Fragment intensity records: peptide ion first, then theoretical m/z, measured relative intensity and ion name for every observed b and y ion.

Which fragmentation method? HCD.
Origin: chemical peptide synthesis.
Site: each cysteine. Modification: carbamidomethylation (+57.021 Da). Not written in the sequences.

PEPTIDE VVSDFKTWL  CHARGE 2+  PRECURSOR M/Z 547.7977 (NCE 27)
132.102[0.213] <y1>
199.144[0.433] <b2>
286.176[0.059] <b3>
694.392[0.079] <y5>
809.419[0.074] <y6>
896.451[1.000] <y7>
963.493[0.098] <b8>
995.520[0.089] <y8>

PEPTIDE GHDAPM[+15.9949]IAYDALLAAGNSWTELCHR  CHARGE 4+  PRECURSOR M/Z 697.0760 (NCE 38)
175.119[0.474] <y1>
195.088[0.125] <b2>
239.606[0.251] <b5^2>
310.115[0.203] <b3>
312.178[0.281] <y2>
313.124[0.565] <b6^2>
369.666[0.280] <b7^2>
381.152[0.564] <b4>
405.184[0.361] <b8^2>
472.209[0.407] <y3>
478.204[0.170] <b5>
544.229[0.136] <b10^2>
544.751[0.124] <y8^2>
585.293[0.376] <y4>
625.240[1.000] <b6>
630.283[0.183] <y10^2>
665.802[0.292] <y11^2>
701.320[0.224] <y12^2>
714.335[0.327] <y5>
738.324[0.412] <b7>
757.862[0.129] <y13^2>
809.361[0.292] <b8>
815.383[0.744] <y6>
1001.462[0.370] <y7>
1087.451[0.084] <b10>
1088.494[0.370] <y8>
1158.488[0.143] <b11>
1202.537[0.121] <y9>
1259.559[0.238] <y10>
1330.596[0.218] <y11>
1401.633[0.282] <y12>

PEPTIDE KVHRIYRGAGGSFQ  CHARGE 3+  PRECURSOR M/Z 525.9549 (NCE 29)
147.076[0.563] <y1>
294.145[0.054] <y2>
598.344[0.039] <b11^2>
641.860[0.438] <b12^2>
674.847[0.066] <y12^2>
715.394[1.000] <b13^2>
724.381[0.080] <y13^2>

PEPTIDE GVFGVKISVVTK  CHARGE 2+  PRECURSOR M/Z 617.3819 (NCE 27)
147.113[0.300] <y1>
157.097[0.069] <b2>
248.160[0.449] <y2>
304.166[0.059] <b3>
347.229[0.091] <y3>
361.187[0.148] <b4>
460.255[0.085] <b5>
465.803[0.182] <y9^2>
533.329[0.091] <y5>
539.337[1.000] <y10^2>
544.329[0.057] <b11^2>
646.413[0.153] <y6>
701.434[0.095] <b7>
774.508[0.339] <y7>
873.577[0.096] <y8>
887.535[0.137] <b9>
930.598[0.204] <y9>
986.603[0.339] <b10>
1077.667[0.233] <y10>
1087.651[0.148] <b11>

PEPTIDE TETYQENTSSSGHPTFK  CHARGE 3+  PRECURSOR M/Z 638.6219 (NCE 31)
147.113[0.145] <y1>
231.098[1.000] <b2>
294.181[0.123] <y2>
332.145[0.230] <b3>
387.201[0.052] <y7^2>
395.229[0.046] <y3>
430.717[0.080] <y8^2>
474.233[0.067] <y9^2>
492.282[0.869] <y4>
524.757[0.111] <y10^2>
581.778[0.151] <y11^2>
623.267[0.036] <b5>
629.341[0.065] <y5>
646.299[0.194] <y12^2>
686.362[0.145] <y6>
710.329[0.297] <y13^2>
773.394[0.250] <y7>
791.860[0.292] <y14^2>
842.384[0.326] <y15^2>
860.426[0.385] <y8>
947.458[0.361] <y9>
1048.506[0.165] <y10>
1162.549[0.167] <y11>
1291.591[0.165] <y12>
1419.650[0.039] <y13>

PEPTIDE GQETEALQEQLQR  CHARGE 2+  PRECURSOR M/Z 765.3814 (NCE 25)
175.119[0.269] <y1>
186.087[0.622] <b2>
303.178[0.341] <y2>
315.130[0.322] <b3>
401.214[0.005] <y6^2>
416.178[0.168] <b4>
416.262[0.323] <y3>
457.756[0.011] <y7^2>
493.275[0.010] <y8^2>
544.320[0.347] <y4>
545.220[0.151] <b5>
557.796[0.018] <y9^2>
608.320[0.054] <y10^2>
616.257[0.211] <b6>
672.841[0.094] <y11^2>
673.363[0.643] <y5>
729.341[0.248] <b7>
736.871[0.021] <y12^2>
801.421[1.000] <y6>
857.400[0.101] <b8>
914.505[0.679] <y7>
985.543[0.775] <y8>
986.443[0.067] <b9>
1114.585[0.352] <y9>
1215.633[0.410] <y10>
1227.585[0.059] <b11>
1344.675[0.270] <y11>
1355.644[0.038] <b12>

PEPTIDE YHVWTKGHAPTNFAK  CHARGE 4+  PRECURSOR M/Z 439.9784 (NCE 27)
147.113[1.000] <y1>
183.113[0.065] <y3^2>
218.150[0.138] <y2>
240.134[0.353] <y4^2>
301.130[0.694] <b2>
337.172[0.159] <b8^3>
339.184[0.795] <y6^2>
365.218[0.086] <y3>
400.198[0.251] <b3>
464.898[0.061] <b12^3>
471.743[0.073] <y9^2>
479.261[0.225] <y4>
486.261[0.134] <y13^3>
505.254[0.461] <b8^2>
531.948[0.572] <y14^3>
535.791[0.075] <y10^2>
540.772[0.476] <b9^2>
580.309[0.251] <y5>
586.315[0.120] <y11^2>
677.362[0.459] <y6>
696.844[0.134] <b12^2>
748.399[0.062] <y7>
770.378[0.062] <b13^2>

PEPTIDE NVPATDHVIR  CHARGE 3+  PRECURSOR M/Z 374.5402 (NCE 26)
175.119[0.094] <y1>
194.139[0.002] <y3^2>
214.119[0.155] <b2>
262.669[0.072] <y4^2>
288.203[0.077] <y2>
320.182[0.041] <y5^2>
370.706[0.170] <y6^2>
387.271[0.101] <y3>
406.225[0.408] <y7^2>
454.751[1.000] <y8^2>
504.285[0.003] <y9^2>
524.330[0.272] <y4>
639.357[0.120] <y5>
740.405[0.349] <y6>
811.442[0.254] <y7>

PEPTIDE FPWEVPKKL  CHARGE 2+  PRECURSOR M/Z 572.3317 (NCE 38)
132.102[0.143] <y1>
245.128[0.213] <b2>
260.197[0.730] <y2>
388.292[0.114] <y3>
431.208[0.067] <b3>
450.271[0.042] <y7^2>
485.345[1.000] <y4>
498.797[0.225] <y8^2>
560.250[0.210] <b4>
584.413[0.218] <y5>
659.319[0.062] <b5>
713.456[0.154] <y6>
899.535[0.320] <y7>
996.588[0.052] <y8>

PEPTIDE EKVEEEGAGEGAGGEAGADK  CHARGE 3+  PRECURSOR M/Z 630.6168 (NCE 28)
147.113[0.031] <y1>
262.140[0.046] <y2>
333.177[0.028] <y3>
352.664[0.033] <y8^2>
388.183[0.064] <y9^2>
390.198[0.094] <y4>
416.693[0.078] <y10^2>
436.703[0.028] <b8^2>
461.235[0.158] <y5>
465.214[0.051] <b9^2>
486.256[0.039] <b4>
509.725[0.076] <y12^2>
529.735[0.109] <b10^2>
558.246[0.130] <b11^2>
590.278[0.047] <y6>
593.765[0.053] <b12^2>
615.298[0.037] <b5>
622.276[0.065] <b13^2>
647.299[0.239] <y7>
704.321[1.000] <y8>
715.307[0.027] <b15^2>
744.341[0.072] <b6>
775.358[0.206] <y9>
801.362[0.063] <b7>
832.380[0.594] <y10>
872.400[0.152] <b8>
929.421[0.131] <b9>
961.422[0.057] <y11>
1018.444[0.103] <y12>
1058.464[0.103] <b10>
1115.485[0.091] <b11>

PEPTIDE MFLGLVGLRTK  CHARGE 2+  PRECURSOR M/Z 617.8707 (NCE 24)
147.113[0.070] <y1>
248.160[0.064] <y2>
279.116[0.815] <b2>
392.200[0.243] <b3>
404.262[0.105] <y3>
422.274[0.075] <y8^2>
449.222[0.254] <b4>
478.816[0.839] <y9^2>
517.346[0.091] <y4>
552.350[0.343] <y10^2>
562.306[0.208] <b5>
574.367[1.000] <y5>
661.374[0.142] <b6>
673.436[0.914] <y6>
786.520[0.204] <y7>
843.541[0.854] <y8>
956.625[0.578] <y9>
987.581[0.072] <b9>
1103.693[0.053] <y10>

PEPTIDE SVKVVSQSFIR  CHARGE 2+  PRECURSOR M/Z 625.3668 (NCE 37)
175.119[0.459] <y1>
187.108[0.065] <b2>
288.203[0.021] <y2>
315.203[0.064] <b3>
414.271[0.286] <b4>
435.271[0.023] <y3>
513.340[0.027] <b5>
522.303[0.076] <y4>
532.317[0.095] <y9^2>
650.362[0.077] <y5>
737.394[0.561] <y6>
815.462[0.020] <b8>
836.462[1.000] <y7>
935.531[0.752] <y8>
1063.626[0.196] <y9>

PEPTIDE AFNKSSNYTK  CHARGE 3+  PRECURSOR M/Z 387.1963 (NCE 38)
147.113[0.893] <y1>
219.113[0.165] <b2>
248.160[0.912] <y2>
411.224[0.406] <y3>
525.267[0.150] <y4>
612.299[0.345] <y5>
699.331[1.000] <y6>
827.426[0.103] <y7>

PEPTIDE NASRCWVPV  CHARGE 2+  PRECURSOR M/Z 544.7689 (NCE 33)
118.086[0.035] <y1>
186.087[0.023] <b2>
215.139[1.000] <y2>
314.207[0.013] <y3>
388.169[0.013] <b6^2>
429.220[0.036] <b4>
589.251[0.056] <b5>
775.330[0.255] <b6>
874.399[0.500] <b7>
903.451[0.027] <y7>